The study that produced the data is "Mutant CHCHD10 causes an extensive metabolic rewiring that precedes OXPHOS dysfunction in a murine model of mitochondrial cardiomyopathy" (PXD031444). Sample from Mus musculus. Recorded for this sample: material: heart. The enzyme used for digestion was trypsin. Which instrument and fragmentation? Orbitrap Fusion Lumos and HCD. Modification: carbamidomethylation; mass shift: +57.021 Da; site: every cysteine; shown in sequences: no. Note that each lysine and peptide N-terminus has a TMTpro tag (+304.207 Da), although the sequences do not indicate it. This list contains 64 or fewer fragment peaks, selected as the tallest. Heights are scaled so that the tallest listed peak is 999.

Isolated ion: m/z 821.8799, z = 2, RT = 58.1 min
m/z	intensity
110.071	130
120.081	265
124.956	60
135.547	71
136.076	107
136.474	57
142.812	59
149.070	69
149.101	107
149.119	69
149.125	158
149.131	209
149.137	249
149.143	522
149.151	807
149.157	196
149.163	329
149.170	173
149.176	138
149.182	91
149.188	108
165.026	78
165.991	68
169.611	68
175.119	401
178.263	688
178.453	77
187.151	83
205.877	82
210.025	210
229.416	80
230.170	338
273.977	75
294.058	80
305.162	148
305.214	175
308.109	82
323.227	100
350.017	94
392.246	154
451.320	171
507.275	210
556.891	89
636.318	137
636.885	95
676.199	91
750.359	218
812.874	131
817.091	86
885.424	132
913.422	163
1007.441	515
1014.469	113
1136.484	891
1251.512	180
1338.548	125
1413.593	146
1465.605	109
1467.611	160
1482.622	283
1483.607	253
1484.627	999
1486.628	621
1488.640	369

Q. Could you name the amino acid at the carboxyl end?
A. Arginine (R).

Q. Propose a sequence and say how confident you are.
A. SDEGGYTCFFR
Estimated probability: 0.99

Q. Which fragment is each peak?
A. y(1) at 175.119; y(8) at 1007.441; y(9) at 1136.484; y(10) at 1251.512; b(1) at 392.246; b(2) at 507.275; b(3) at 636.318; b(5) at 750.359; b(6) at 913.422; b(7) at 1014.469; y(2)-NH3 at 305.162; a(6) at 885.424; p-H2O 2+ at 812.874; imm F at 120.081; imm Y at 136.076; intact tag at 305.214

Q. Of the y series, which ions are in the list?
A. y1, y8, y9 and y10.

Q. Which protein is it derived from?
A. Myelin-oligodendrocyte glycoprotein (Mog, Q61885), residues 119 to 129.